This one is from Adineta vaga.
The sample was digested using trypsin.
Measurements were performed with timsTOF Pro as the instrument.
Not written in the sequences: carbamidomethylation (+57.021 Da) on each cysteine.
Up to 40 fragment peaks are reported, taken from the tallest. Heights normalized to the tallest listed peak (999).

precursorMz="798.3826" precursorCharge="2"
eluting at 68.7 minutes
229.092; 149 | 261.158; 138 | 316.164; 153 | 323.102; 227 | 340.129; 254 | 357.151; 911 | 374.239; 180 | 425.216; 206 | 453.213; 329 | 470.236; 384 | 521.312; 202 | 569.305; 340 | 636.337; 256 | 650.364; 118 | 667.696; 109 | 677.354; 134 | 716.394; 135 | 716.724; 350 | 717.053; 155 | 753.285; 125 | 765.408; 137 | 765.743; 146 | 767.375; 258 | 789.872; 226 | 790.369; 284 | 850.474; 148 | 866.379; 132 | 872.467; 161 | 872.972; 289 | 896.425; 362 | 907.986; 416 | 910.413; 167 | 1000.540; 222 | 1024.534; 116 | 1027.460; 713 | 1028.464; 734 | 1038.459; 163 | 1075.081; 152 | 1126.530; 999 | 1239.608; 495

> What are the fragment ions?
y2: 261.158
y3: 374.239
y4: 521.312
y5: 636.337
y6: 767.375
y7: 896.425
y8: 1027.460
y9: 1126.530
y10: 1239.608
b2: 229.092
b3: 357.151
b4: 470.236
b5: 569.305
b3-NH3: 340.129
b4-NH3: 453.213
prec-NH3++: 789.872
prec-NH3++ iso1: 790.369
y8 iso1: 1028.464

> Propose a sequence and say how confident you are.
NNQIVMEMDFINK
Probability: 0.99
Close rivals: none close

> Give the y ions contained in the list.
y2, y3, y4, y5, y6, y7, y8, y9 and y10.

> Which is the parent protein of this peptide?
AP complex subunit beta (XAT740_LOCUS27647, A0A815BT83, Adineta ricciae), residues 758 to 770 (shared; other genes: 1).

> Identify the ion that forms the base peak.
The ion observed at m/z 1126.530 is y9. It represents the last 9 residues (VMEMDFINK), charge 1+.